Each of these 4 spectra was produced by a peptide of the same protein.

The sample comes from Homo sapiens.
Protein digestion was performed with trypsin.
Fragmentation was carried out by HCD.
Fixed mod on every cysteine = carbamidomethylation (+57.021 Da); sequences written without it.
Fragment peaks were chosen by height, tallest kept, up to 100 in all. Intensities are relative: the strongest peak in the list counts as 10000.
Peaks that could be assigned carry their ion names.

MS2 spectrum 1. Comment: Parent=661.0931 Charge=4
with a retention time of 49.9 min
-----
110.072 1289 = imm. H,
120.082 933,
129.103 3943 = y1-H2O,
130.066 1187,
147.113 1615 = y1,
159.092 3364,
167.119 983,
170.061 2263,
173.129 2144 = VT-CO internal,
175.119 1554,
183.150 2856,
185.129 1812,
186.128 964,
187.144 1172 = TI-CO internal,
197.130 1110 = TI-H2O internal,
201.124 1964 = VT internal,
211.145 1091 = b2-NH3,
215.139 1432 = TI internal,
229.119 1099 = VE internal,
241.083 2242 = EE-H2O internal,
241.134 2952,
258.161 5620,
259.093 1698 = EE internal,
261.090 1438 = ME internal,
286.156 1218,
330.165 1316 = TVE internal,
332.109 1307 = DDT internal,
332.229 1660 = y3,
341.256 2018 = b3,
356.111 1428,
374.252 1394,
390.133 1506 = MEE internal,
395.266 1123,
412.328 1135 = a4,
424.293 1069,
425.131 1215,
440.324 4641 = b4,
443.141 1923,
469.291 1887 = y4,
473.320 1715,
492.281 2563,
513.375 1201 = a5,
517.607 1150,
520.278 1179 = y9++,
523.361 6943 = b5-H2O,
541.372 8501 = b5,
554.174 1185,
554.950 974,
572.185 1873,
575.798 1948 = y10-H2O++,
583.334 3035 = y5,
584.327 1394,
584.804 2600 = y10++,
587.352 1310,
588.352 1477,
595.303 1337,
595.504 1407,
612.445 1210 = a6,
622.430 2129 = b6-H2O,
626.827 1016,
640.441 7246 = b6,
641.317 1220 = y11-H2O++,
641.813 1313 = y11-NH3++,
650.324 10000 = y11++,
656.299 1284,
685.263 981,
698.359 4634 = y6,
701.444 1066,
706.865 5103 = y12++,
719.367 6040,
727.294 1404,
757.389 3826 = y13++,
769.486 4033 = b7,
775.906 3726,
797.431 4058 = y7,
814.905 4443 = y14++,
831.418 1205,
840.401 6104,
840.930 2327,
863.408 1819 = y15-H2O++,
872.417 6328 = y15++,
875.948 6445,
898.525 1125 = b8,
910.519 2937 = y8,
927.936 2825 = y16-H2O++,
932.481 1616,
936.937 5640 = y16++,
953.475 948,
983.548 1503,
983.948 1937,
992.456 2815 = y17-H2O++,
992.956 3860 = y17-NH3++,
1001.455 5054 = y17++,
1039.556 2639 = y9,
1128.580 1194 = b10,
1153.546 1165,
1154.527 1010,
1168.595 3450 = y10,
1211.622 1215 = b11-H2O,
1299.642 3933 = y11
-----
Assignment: KVLVTVEEDDTIMEELVDNHGKK [confident, 99%]

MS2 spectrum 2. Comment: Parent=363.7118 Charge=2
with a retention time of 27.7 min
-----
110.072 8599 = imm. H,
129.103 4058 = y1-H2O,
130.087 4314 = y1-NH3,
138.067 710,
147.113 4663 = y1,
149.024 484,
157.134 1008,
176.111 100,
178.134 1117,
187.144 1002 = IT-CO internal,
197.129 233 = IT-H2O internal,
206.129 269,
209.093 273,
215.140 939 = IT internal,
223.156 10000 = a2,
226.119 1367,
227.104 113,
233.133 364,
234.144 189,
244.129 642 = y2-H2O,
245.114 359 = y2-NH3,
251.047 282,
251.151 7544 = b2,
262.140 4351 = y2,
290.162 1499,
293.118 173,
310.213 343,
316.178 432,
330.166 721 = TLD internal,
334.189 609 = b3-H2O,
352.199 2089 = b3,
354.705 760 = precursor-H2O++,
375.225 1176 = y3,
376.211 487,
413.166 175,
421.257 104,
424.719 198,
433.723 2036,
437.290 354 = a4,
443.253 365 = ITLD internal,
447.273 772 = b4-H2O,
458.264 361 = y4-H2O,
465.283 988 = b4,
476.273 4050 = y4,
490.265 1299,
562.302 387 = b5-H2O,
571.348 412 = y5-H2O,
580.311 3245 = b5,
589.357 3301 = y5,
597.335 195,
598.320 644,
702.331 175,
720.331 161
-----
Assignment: HITLDK [confident, 99%]

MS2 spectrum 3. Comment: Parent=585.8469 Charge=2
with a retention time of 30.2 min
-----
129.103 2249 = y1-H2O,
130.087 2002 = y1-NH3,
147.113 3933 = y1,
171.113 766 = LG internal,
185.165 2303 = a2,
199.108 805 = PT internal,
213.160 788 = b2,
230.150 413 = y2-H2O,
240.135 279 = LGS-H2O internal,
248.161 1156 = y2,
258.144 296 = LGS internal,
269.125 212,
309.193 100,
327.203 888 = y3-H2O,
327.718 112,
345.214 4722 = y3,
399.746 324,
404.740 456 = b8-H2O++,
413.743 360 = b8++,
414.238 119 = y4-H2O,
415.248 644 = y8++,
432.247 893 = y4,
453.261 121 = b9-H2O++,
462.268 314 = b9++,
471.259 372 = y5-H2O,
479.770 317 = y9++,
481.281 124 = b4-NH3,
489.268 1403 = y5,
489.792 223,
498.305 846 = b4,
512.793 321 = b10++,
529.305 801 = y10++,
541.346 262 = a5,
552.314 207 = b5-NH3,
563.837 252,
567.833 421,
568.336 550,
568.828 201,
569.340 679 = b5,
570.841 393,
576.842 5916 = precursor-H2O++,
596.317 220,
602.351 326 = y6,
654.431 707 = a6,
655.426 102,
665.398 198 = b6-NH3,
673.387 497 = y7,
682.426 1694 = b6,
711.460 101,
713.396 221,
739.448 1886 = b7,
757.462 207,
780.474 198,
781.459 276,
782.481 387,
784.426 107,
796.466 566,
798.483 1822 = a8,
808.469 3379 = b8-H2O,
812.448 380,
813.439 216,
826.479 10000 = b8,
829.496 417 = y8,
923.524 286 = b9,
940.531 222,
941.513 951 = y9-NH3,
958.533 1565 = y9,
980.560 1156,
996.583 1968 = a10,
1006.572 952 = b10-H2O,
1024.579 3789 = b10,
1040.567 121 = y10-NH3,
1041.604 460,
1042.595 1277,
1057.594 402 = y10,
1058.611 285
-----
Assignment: LVERALGSPTK [confident, 99%]

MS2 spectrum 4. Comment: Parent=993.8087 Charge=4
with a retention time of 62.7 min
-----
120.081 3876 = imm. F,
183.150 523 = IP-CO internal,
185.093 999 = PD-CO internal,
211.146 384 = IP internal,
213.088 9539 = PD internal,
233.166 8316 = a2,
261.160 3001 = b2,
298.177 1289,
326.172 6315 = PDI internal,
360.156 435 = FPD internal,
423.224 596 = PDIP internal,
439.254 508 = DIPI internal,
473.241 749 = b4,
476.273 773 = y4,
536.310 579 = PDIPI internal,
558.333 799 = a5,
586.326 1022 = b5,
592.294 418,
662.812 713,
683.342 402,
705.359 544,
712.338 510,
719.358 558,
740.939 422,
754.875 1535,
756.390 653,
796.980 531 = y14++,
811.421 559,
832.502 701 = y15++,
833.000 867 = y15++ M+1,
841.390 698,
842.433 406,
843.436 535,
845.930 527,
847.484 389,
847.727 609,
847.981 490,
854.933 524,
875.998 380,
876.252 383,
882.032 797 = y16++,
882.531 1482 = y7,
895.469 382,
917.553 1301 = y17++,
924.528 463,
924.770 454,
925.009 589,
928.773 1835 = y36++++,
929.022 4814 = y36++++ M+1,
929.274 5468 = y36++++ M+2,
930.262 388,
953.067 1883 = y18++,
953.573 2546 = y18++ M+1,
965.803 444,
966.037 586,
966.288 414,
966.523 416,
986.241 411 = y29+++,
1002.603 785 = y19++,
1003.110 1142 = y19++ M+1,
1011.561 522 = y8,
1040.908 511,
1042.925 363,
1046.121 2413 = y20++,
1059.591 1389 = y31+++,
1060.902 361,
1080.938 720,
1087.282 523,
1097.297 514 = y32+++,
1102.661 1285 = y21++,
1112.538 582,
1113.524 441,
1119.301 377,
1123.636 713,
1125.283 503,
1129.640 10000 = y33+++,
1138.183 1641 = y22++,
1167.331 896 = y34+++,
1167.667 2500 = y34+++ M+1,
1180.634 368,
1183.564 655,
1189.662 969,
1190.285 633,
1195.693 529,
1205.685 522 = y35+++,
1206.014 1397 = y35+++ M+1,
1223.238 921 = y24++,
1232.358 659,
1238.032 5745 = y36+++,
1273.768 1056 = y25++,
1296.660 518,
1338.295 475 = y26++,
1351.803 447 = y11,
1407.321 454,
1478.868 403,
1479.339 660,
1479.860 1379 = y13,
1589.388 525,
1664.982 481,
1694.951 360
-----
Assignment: LFPDIPIGYSGHETGIAISVAAVALGAKVLERHITLDK [confident, 99%]

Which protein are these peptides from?
N-acetylneuraminate-9-phosphate synthase (NANS, Q9NR45).

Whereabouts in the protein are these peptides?
LFPDIPIGYSGHETGIAISVAAVALGAKVLERHITLDK (206-243), HITLDK (238-243), LVERALGSPTK (268-278), KVLVTVEEDDTIMEELVDNHGKK (334-356).

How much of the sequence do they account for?
The sequence coverage is 72 of 359 residues, equal to 20%.